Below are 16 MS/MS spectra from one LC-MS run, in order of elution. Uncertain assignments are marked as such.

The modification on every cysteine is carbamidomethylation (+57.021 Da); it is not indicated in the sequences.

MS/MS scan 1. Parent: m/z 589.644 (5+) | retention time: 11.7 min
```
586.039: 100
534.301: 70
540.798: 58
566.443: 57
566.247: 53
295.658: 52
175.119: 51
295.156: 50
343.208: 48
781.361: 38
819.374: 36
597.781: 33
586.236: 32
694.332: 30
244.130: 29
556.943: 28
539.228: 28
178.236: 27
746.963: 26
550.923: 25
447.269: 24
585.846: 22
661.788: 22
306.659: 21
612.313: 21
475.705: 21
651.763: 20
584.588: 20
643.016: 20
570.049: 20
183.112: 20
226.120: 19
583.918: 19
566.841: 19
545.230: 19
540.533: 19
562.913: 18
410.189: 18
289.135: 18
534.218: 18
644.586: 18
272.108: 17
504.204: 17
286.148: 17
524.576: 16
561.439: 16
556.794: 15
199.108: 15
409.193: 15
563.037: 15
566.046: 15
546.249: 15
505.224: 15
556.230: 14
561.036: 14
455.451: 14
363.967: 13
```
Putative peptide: CKS[Phospho]PTSDHVN[Deamidated]GHCTSPTSQSCSSGKR isolated at M+1
Confidence: 0.85
Could also be: something else (prob. 0.15)
Calculated mass: 2942.1743 Da
Matched intensity: 32%
Protein match: Syntaxin-binding protein 5-like (Stxbp5l, Q5DQR4)
Interpreted peaks:
parent-NH3^5 586.039
y5 534.301
y1 175.119
y3-NH3 343.208
y7 781.361
y11^2 597.781
parent-NH3^5+i 586.236
y6 694.332
y4 447.269
parent-H2O^5 585.846
b2 289.135
b2-NH3 272.108

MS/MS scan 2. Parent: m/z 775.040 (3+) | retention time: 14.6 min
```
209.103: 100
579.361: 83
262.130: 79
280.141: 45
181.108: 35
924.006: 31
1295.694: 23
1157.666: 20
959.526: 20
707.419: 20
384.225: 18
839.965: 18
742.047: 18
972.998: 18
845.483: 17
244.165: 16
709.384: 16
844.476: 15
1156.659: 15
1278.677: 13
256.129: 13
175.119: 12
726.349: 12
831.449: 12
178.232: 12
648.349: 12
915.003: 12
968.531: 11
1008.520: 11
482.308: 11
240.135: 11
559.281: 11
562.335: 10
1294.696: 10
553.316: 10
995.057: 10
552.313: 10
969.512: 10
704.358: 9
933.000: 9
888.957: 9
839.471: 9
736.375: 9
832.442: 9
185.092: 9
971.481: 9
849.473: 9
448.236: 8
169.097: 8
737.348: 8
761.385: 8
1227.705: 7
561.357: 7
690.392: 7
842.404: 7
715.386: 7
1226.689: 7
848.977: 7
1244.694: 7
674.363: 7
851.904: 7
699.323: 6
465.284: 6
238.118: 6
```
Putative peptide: HAAPAPSAKS[Phospho]S[Phospho]PSKHQPPPIR isolated at M+2
Confidence: 0.85
Could also be: HAAPAPS[Phospho]AKSS[Phospho]PSKHQPPPIR isolated at M+2 (prob. 0.05)
Too few site-determining ions to place the modification firmly.
Calculated mass: 2320.0879 Da
Matched intensity: 56%
Protein match: Dihydropyrimidinase-related protein 1 (Crmp1, P97427)
Interpreted peaks (first sequence):
b2 209.103
y5 579.361
b3-H2O 262.130
b3 280.141
a2 181.108
y10+i 1157.666
y6 707.419
int(PSAK) 384.225
y7+i 845.483
y7 844.476
y10 1156.659
int(APS) 256.129
y1 175.119
b9 831.449
y4 482.308
int(AAP) 240.135
y5-NH3 562.335
int(PAPSAK)+i 553.316
int(PAPSAK) 552.313
int(PS) 185.092
int(AP) 169.097
y6-NH3 690.392
y4-NH3 465.284
int(APS-H2O) 238.118

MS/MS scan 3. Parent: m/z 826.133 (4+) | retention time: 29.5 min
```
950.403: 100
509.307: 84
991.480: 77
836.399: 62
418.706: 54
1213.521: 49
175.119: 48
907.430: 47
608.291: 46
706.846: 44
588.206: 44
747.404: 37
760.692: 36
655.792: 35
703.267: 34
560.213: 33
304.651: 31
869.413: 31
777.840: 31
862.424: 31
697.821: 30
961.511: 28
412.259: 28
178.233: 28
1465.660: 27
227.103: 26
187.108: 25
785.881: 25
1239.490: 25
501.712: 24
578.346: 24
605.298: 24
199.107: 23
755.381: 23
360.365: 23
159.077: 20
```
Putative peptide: REHANIDAQSGSQAPNPSTTIS[Phospho]PGKS[Phospho]PPPAK isolated at M+1
Confidence: 0.30
Could also be: REHANIDAQSGSQAPNPS[Phospho]TTIS[Phospho]PGKSPPPAK isolated at M+1 (prob. 0.05); REHANIDAQSGSQAPNPS[Phospho]TTISPGKS[Phospho]PPPAK isolated at M+1 (prob. 0.05); REHANIDAQSGSQAPNPSTT[Phospho]ISPGKS[Phospho]PPPAK isolated at M+1 (prob. 0.05); something else (prob. 0.55)
Too few site-determining ions to place the modification firmly.
Interpreted peaks (first sequence):
y5 509.307
b7 836.399
b7^2 418.706
b8 907.430
b5 608.291
b5^2 304.651
b13^2 697.821
y4 412.259
b14 1465.660

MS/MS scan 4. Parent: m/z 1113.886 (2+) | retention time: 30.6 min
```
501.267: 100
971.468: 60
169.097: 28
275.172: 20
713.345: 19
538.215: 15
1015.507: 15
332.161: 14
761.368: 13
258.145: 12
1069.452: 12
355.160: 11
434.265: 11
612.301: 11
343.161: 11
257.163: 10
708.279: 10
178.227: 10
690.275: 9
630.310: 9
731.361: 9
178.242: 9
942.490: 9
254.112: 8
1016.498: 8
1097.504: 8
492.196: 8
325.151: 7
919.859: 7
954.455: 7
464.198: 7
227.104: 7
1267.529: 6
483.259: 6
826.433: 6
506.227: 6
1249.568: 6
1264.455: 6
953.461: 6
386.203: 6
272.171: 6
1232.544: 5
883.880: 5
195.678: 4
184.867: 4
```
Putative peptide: SSPAYCTS[Phospho]S[Phospho]SDIT[Phospho]EPEQK
Confidence: 0.10
Could also be: SSPAYCT[Phospho]S[Phospho]SSDIT[Phospho]EPEQK (prob. 0.10); SSPAYCTS[Phospho]SS[Phospho]DIT[Phospho]EPEQK (prob. 0.10); SSPAYCT[Phospho]SS[Phospho]SDIT[Phospho]EPEQK (prob. 0.10); something else (prob. 0.60)
Too few site-determining ions to place the modification firmly.
Interpreted peaks (first sequence):
y4 501.267
y2 275.172
y6-H3PO4 713.345
int(PAY) 332.161
y2-NH3 258.145
int(PEQ) 355.160
y5-H2O 612.301
b4 343.161
y2-H2O 257.163
y5 630.310
b3-H2O 254.112
b4-H2O 325.151
y4-H2O 483.259
y7-H3PO4 826.433
b5 506.227
y3-H2O 386.203

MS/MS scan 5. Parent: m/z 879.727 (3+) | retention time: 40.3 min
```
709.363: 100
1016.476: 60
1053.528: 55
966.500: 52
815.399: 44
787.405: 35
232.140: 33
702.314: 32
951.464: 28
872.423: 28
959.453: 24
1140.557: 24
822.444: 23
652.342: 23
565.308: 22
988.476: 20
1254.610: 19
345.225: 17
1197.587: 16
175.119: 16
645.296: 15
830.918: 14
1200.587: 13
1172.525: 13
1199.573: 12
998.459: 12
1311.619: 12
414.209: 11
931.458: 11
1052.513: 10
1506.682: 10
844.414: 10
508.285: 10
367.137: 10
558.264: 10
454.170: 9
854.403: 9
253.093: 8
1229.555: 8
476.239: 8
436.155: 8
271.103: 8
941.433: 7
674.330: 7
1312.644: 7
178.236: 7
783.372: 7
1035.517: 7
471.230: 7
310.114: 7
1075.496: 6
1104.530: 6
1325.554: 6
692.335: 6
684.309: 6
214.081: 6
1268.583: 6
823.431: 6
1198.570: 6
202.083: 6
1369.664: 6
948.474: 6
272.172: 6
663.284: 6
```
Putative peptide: NSSPRSPTNS[Phospho]SEIFTPAHEENVR isolated at M+1
Confidence: 0.25
Could also be: NSSPRSPTNSS[Phospho]EIFTPAHEENVR isolated at M+1 (prob. 0.25); NSS[Phospho]PRSPTNSSEIFTPAHEENVR isolated at M+1 (prob. 0.25); NSSPRS[Phospho]PTNSSEIFTPAHEENVR isolated at M+1 (prob. 0.10); something else (prob. 0.15)
Too few site-determining ions to place the modification firmly.
Protein match: Mapk-regulated corepressor-interacting protein 1 (Mcrip1, Q3UGS4)
Interpreted peaks (first sequence):
y8 951.464
y1 175.119
y10 1199.573
b8^2 414.209
y9 1052.513
y7 854.403
y8^2 476.239
b3-H2O 271.103
b9 941.433
y11 1312.644
y6 783.372
b9^2 471.230
b2 202.083

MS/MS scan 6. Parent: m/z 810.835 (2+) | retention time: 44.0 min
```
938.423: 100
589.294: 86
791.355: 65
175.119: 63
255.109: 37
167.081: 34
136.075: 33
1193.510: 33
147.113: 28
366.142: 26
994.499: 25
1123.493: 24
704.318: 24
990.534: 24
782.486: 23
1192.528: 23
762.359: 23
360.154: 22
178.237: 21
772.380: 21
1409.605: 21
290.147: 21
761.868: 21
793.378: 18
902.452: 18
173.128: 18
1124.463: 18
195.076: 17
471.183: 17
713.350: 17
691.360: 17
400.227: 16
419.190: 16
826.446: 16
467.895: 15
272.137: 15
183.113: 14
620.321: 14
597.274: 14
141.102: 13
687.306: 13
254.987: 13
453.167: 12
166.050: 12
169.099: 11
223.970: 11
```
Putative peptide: ISES[Phospho]GQFSDGLEDR isolated at M+1
Confidence: 0.75
Could also be: IS[Phospho]ESGQFSDGLEDR isolated at M+1 (prob. 0.25)
Too few site-determining ions to place the modification firmly.
Protein match: Transmembrane protein 163 (Tmem163, Q8C996)
Interpreted peaks (first sequence):
y8 938.423
y5 589.294
y7 791.355
y1 175.119
y10 1123.493
y6 704.318
y11-H3PO4 1192.528
y2 290.147
a2 173.128
y3 419.190
y2-H2O 272.137
b2-H2O 183.113

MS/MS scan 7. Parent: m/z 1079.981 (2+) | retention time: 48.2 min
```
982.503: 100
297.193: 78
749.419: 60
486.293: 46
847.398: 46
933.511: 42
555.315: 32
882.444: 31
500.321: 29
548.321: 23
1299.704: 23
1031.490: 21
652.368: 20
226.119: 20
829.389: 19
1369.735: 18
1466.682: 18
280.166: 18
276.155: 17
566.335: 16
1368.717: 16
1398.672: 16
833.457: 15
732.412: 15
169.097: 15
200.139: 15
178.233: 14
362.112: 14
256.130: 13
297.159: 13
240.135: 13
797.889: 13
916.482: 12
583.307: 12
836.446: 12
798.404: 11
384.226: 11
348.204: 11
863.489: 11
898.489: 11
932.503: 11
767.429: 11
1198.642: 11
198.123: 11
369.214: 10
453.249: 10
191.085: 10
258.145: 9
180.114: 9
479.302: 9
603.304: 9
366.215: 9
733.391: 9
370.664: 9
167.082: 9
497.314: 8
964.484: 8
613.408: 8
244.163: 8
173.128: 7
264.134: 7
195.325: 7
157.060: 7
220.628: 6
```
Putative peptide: LSPAKS[Phospho]PSLS[Phospho]PSPPS[Phospho]PIEK
Confidence: 0.90
Could also be: none
Calculated mass: 2157.9401 Da
Matched intensity: 44%
Protein match: Microtubule-associated protein 1B (Map1b, P14873)
Interpreted peaks:
int(PAK) 297.193
y7-H3PO4 749.419
y4 486.293
y7 847.398
y9-H3PO4 933.511
y5-H3PO4 555.315
y9 1031.490
y6-H3PO4 652.368
y7-H2O 829.389
b3-H2O 280.166
y2 276.155
b6-H3PO4 566.335
int(PPS[Phospho]) 362.112
int(SPA) 256.130
y8-H3PO4 836.446
int(SPAK) 384.226
b4 369.214
y2-H2O 258.145
b5-H2O 479.302
b5 497.314
a2 173.128

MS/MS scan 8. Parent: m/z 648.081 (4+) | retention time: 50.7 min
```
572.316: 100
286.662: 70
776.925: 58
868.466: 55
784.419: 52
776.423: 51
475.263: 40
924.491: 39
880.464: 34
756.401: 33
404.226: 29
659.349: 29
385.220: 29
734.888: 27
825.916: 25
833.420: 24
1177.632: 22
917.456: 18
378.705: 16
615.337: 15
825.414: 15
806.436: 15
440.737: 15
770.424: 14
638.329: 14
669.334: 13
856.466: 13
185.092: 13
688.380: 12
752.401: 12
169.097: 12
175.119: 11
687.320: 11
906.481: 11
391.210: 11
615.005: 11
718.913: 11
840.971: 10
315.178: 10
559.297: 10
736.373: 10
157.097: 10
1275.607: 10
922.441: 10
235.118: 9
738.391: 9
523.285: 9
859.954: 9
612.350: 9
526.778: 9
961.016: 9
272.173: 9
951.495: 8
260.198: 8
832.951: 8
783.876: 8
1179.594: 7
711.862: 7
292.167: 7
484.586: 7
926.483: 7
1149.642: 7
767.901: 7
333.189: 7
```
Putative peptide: ASRPLSAS[Phospho]QPSLPHGVPAPSPAASAR
Confidence: 0.85
Could also be: ASRPLS[Phospho]ASQPSLPHGVPAPSPAASAR (prob. 0.10)
Too few site-determining ions to place the modification firmly.
Calculated mass: 2588.2860 Da
Matched intensity: 62%
Protein match: Potassium/sodium hyperpolarization-activated cyclic nucleotide-gated channel 2 (Hcn2, O88703)
Interpreted peaks (first sequence):
y6 572.316
y6^2 286.662
b18-H3PO4^2 868.466
b16-H3PO4^2 784.419
y5 475.263
y10 924.491
b9-H3PO4 880.464
y8 756.401
y4 404.226
y7 659.349
b15-H3PO4^2 734.888
b12-H3PO4 1177.632
b18^2 917.456
y8^2 378.705
y17^2 806.436
b9-H3PO4^2 440.737
int(PS) 185.092
b8-H3PO4 752.401
int(PA) 169.097
y1 175.119
y10-H2O 906.481
int(PHGV) 391.210
b3 315.178
int(PHGVPA) 559.297
int(GV) 157.097
b12 1275.607
int(PH) 235.118
y8-H2O 738.391
b6 612.350
b17-H3PO4^2 832.951
b15^2 783.876
y3 333.189

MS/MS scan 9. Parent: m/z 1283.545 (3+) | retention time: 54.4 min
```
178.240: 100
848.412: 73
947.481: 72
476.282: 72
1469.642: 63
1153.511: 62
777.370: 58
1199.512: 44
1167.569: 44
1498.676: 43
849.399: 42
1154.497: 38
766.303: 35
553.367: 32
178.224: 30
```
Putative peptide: LS[Phospho]DPAVCGDRQPGDPSNTSAEDGADSGYVAADDTLSR isolated at M+2
Confidence: 0.15
Could also be: LSDPAVCGDRQPGDPS[Phospho]NTSAEDGADSGYVAADDTLSR isolated at M+2 (prob. 0.10); LSDPAVCGDRQPGDPSNTS[Phospho]AEDGADSGYVAADDTLSR isolated at M+2 (prob. 0.10); LSDPAVCGDRQPGDPSNTSAEDGADS[Phospho]GYVAADDTLSR isolated at M+2 (prob. 0.05); something else (prob. 0.60)
Too few site-determining ions to place the modification firmly.
Interpreted peaks (first sequence):
y8 848.412
y9 947.481
y4 476.282
y7 777.370
y11 1167.569
b14-NH3^2 766.303

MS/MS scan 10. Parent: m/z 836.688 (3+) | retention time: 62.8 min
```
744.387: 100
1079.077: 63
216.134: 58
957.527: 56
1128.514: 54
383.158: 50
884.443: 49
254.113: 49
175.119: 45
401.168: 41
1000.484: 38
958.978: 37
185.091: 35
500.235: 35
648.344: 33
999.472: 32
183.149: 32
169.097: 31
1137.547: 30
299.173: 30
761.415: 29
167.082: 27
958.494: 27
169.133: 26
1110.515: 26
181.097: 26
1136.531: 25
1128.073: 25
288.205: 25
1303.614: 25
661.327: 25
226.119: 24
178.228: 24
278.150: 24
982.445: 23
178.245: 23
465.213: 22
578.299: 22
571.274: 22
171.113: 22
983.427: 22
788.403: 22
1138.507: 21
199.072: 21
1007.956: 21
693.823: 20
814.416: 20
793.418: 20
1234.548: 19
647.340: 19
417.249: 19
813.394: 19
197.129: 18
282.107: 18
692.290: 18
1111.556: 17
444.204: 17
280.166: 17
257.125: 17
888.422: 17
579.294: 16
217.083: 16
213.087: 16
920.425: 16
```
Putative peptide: SKT[Phospho]PPSNLS[Phospho]PIEDAS[Phospho]PTEELR
Confidence: 0.60
Could also be: SKTPPS[Phospho]NLS[Phospho]PIEDAS[Phospho]PTEELR (prob. 0.15); SKT[Phospho]PPS[Phospho]NLSPIEDAS[Phospho]PTEELR (prob. 0.15); something else (prob. 0.10)
Too few site-determining ions to place the modification firmly.
Protein match: Protein bassoon (Bsn, O88737)
Interpreted peaks (first sequence):
y6 744.387
b2 216.134
y10-H3PO4 1128.514
y8-H3PO4 884.443
y1 175.119
y9-H3PO4+i 1000.484
y9-H3PO4^2 500.235
y9-H3PO4 999.472
b3-H3PO4 299.173
y2 288.205
y5 647.340
y3 417.249
b8-H2O^2 444.204

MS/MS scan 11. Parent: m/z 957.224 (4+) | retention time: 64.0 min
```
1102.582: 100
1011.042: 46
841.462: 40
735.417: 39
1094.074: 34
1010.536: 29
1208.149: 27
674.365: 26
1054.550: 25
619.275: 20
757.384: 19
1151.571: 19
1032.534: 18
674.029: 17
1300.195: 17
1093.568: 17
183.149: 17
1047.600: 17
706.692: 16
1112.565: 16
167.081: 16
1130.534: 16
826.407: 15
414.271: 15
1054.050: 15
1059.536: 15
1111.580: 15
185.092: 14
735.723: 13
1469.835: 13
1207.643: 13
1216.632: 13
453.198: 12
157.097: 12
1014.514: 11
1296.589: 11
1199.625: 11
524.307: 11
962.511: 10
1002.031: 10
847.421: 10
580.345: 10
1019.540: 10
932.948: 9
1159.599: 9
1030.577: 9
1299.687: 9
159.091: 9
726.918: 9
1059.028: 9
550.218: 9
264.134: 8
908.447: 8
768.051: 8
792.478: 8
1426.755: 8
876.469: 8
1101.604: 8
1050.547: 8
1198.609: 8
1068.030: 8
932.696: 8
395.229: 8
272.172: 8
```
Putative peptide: IAKTPS[Phospho]PPEEPSPLPSPT[Phospho]ASPN[Deamidated]HTLAPASPAPVRPR
Confidence: 0.90
Could also be: none
Calculated mass: 3824.8540 Da
Matched intensity: 61%
Interpreted peaks:
y22-H3PO4^2 1102.582
y20-H3PO4^2+i 1011.042
y16^2 841.462
y14^2 735.417
y20-H3PO4^2 1010.536
y24-H3PO4^2+i 1208.149
y21-H3PO4^2+i 1054.550
y22^2 1151.571
b10-H3PO4 1032.534
y26-H3PO4^2+i 1300.195
y10 1047.600
y20^3 706.692
int(PS-H2O) 167.081
b4 414.271
y21-H3PO4^2 1054.050
y20^2 1059.536
int(PS) 185.092
y14 1469.835
y24-H3PO4^2 1207.643
b12-H3PO4 1216.632
int(PPEE) 453.198
int(PS-CO) 157.097
b12-H2O 1296.589
y10^2 524.307
b6-H3PO4 580.345
y10-NH3 1030.577
y26-H3PO4^2 1299.687
y22^3 768.051
y7 792.478
b14-H3PO4 1426.755
y17-NH3^2 876.469
int(PSPL) 395.229
y2 272.172

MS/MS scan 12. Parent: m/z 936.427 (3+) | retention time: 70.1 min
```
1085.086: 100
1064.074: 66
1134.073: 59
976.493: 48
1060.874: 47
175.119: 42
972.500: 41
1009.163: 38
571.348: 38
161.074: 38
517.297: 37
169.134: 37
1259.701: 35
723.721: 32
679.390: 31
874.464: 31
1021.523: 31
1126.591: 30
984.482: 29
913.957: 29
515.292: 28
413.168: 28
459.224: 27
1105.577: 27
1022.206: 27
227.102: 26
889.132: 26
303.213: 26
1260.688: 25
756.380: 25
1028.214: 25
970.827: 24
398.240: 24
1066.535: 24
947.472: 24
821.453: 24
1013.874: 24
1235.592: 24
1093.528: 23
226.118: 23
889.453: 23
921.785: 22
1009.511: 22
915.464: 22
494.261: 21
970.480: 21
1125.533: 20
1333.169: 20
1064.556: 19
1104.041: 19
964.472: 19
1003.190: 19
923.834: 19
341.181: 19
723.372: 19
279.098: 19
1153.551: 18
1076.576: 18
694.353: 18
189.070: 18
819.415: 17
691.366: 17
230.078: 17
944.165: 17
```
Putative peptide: GDVMSTACGTPGY[Phospho]VAPEVLAQKPYSK isolated at M+1
Confidence: 0.60
Could also be: something else (prob. 0.40)
Interpreted peaks:
y11 1259.701
y18-NH3^2 984.482
y16^2 913.957
y7 821.453
y4 494.261
y17^2 964.472

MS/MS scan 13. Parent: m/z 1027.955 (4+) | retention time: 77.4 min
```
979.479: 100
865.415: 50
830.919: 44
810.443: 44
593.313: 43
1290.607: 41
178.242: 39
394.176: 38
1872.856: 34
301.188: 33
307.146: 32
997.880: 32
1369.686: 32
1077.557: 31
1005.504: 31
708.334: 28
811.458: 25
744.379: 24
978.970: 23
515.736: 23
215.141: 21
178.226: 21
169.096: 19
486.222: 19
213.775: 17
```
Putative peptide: IRQPSIDLTDDDQTSSVPHSAISDIMS[Phospho]SDQETYSCK isolated at M+2
Confidence: 0.20
Could also be: IRQPSIDLTDDDQTSSVPHSAISDIMSS[Phospho]DQETYSCK isolated at M+2 (prob. 0.15); IRQPSIDLTDDDQTSSVPHSAISDIMSSDQET[Phospho]YSCK isolated at M+2 (prob. 0.05); something else (prob. 0.60)
Too few site-determining ions to place the modification firmly.
Interpreted peaks (first sequence):
b7 810.443
y3 394.176
y2 307.146
b12 1369.686

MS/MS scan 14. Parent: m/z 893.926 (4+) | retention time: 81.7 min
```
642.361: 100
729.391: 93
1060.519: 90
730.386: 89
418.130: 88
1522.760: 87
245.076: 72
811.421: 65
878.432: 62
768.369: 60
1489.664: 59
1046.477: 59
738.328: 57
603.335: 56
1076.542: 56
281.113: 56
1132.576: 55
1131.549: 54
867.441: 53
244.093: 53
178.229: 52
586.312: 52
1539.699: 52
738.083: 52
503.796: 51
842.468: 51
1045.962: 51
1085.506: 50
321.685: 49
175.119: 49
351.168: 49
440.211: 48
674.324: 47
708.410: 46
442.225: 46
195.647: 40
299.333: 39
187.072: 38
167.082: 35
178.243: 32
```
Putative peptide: SSPGLYTAPVQDSLQPTAVSPTY[Phospho]SSDISPVSPSR isolated at M+1
Confidence: 0.35
Could also be: SSPGLY[Phospho]TAPVQDSLQPTAVSPTYSSDISPVSPSR isolated at M+1 (prob. 0.10); something else (prob. 0.55)
Too few site-determining ions to place the modification firmly.
Interpreted peaks (first sequence):
y6 642.361
y7 729.391
y13^2 738.328
y11 1131.549
y8 842.468
y6^2 321.685
y1 175.119
b5 442.225

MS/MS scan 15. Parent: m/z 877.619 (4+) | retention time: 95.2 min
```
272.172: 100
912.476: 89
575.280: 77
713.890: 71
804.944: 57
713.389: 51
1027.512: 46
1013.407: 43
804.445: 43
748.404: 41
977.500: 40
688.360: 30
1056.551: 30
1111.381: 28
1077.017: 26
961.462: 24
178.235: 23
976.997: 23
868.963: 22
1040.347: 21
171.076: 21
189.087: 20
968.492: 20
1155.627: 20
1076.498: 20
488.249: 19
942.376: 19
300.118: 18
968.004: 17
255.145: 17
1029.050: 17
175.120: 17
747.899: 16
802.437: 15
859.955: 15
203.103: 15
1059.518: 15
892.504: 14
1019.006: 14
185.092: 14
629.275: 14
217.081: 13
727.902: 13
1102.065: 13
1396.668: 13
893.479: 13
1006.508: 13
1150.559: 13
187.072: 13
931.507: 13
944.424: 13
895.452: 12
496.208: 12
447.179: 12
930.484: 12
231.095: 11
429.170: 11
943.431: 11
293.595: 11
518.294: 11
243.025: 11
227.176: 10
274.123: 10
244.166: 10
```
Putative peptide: STEES[Phospho]LS[Phospho]EDAFTESELS[Phospho]PIREELLSSEPR
Confidence: 0.85
Could also be: S[Phospho]TEESLS[Phospho]EDAFTESELS[Phospho]PIREELLSSEPR (prob. 0.05)
Too few site-determining ions to place the modification firmly.
Calculated mass: 3506.4304 Da
Matched intensity: 65%
Protein match: Oxidation resistance protein 1 (Oxr1, Q4KMM3)
Interpreted peaks (first sequence):
y2 272.172
y8-H2O 912.476
y5 575.280
y12^2+i 713.890
y14-H3PO4^2+i 804.944
y12^2 713.389
y18-H3PO4^2 1027.512
y14-H3PO4^2 804.445
y17-H3PO4^2+i 977.500
y6 688.360
b10-H3PO4 1111.381
y16^2 961.462
y17-H3PO4^2 976.997
y15-H3PO4^2 868.963
b9-H3PO4 1040.347
b2-H2O 171.076
b2 189.087
y18^2 1076.498
y4 488.249
b3-H2O 300.118
y2-NH3 255.145
y1 175.120
y13-H3PO4^2 747.899
int(TE-CO) 203.103
y9 1059.518
b6-H3PO4 629.275
int(ES) 217.081
int(DA) 187.072
b4 447.179
y8 930.484
int(TE) 231.095
int(LL) 227.176

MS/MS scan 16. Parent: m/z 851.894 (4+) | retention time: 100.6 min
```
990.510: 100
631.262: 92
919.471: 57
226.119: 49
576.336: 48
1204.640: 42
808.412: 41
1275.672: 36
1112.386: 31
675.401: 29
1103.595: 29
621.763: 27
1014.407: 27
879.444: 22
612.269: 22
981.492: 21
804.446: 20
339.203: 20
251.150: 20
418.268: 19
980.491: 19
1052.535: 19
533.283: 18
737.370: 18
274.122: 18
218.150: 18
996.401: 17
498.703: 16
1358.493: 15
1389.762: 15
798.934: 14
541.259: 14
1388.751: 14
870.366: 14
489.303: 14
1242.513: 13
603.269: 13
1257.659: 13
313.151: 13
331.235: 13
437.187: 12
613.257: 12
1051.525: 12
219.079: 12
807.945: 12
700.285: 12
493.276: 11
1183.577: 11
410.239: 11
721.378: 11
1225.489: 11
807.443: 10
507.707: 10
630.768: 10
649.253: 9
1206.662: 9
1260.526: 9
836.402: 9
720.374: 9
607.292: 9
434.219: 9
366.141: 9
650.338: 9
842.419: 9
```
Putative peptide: HLS[Phospho]NVS[Phospho]STGSIDMVDSPQLATLADEVSASLAK isolated at M+1
Confidence: 0.35
Could also be: HLS[Phospho]NVSS[Phospho]TGSIDMVDSPQLATLADEVSASLAK isolated at M+1 (prob. 0.25); HLS[Phospho]NVSST[Phospho]GSIDMVDSPQLATLADEVSASLAK isolated at M+1 (prob. 0.20); HLS[Phospho]NVSSTGS[Phospho]IDMVDSPQLATLADEVSASLAK isolated at M+1 (prob. 0.15)
Too few site-determining ions to place the modification firmly.
Protein match: Microtubule-associated protein tau (Mapt, P10637)
Interpreted peaks (first sequence):
y10 990.510
b5 631.262
y9 919.471
int(PQ) 226.119
y6 576.336
y12 1204.640
y13 1275.672
b10-H2O 1112.386
y7 675.401
y11 1103.595
y8 804.446
int(PQL) 339.203
b2 251.150
y4 418.268
b5-H3PO4 533.283
y2 218.150
b12 1358.493
y14+i 1389.762
y16-NH3^2 798.934
y14 1388.751
y5 489.303
a5 603.269
y13-H2O 1257.659
int(SPQ) 313.151
y3 331.235
b5-H2O 613.257
y16^2+i 807.945
b6-H3PO4 700.285
int(PQLA) 410.239
y16^2 807.443
b12-H3PO4^2 630.768
b12-H3PO4 1260.526
b4-H3PO4 434.219

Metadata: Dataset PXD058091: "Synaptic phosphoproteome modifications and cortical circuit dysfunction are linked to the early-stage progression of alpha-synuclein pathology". Organism(s): Mus musculus. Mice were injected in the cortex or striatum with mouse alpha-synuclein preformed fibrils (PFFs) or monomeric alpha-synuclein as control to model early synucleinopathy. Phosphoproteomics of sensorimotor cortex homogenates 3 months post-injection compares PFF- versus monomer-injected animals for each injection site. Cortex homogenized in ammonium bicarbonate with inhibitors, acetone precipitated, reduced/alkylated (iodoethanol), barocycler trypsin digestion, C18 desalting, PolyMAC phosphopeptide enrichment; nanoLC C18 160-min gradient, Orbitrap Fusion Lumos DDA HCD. Experimental condition: strain: C57; material: sensorimotor cortex homogenate; treatment: monomeric alpha-synuclein (control); time: 3 months post-injection; extract: phosphopeptide enrichment (PolyMAC). Protease for the digest: trypsin. For these measurements the instrument was Orbitrap Fusion Lumos and fragmentation was done by HCD.